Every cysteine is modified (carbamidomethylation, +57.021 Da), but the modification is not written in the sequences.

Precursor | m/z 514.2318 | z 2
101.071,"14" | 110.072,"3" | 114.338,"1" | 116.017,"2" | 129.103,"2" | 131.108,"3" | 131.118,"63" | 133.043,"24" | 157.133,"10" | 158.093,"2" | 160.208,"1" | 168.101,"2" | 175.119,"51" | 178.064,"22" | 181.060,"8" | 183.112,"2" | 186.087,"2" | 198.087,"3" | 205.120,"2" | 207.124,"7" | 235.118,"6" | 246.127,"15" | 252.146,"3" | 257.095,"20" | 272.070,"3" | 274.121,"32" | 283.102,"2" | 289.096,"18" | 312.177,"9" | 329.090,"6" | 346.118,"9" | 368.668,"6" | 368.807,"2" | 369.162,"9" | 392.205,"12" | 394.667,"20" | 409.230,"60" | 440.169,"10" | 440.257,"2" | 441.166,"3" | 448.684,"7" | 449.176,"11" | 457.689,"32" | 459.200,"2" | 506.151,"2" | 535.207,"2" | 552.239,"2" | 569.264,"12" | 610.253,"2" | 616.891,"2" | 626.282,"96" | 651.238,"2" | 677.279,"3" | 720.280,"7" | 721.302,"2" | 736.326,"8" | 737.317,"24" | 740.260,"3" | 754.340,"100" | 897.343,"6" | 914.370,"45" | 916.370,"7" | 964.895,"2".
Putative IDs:
- ICQGCPHR [almost certain, 99%]
PTMs: only the fixed ones
Elemental formula: C40H66N16O12S2
Precursor mass error: +0.3 ppm
Residues the ladder does not order: none
Annotation:
175.119	y1
312.177	y2
409.230	y3
569.264	y4
626.282	y5
754.340	y6
914.370	y7
457.689	y7²⁺
274.121	b2
459.200	b4
158.093	y1-NH3
392.205	y3-NH3
552.239	y4-NH3
737.317	y6-NH3
369.162	y6-NH3²⁺
897.343	y7-NH3
449.176	y7-NH3²⁺
246.127	a2
186.087	QG internal
207.124	PH-CO internal
235.118	PH internal
289.096	CQ internal
346.118	CQG internal
506.151	CQGC internal
101.071	Imm-Q
110.072	Imm-H
133.043	Imm-C(cam)

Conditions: The specimen is from Homo sapiens. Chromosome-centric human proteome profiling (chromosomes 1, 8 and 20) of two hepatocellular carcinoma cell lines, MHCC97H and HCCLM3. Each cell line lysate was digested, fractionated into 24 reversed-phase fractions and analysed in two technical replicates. Recorded for this sample: run type: fraction series; strain: MHCC97H; material: cells; health: hepatocellular carcinoma; method: Q Exactive, data-dependent LC-MS/MS. Fragmentation was done with HCD.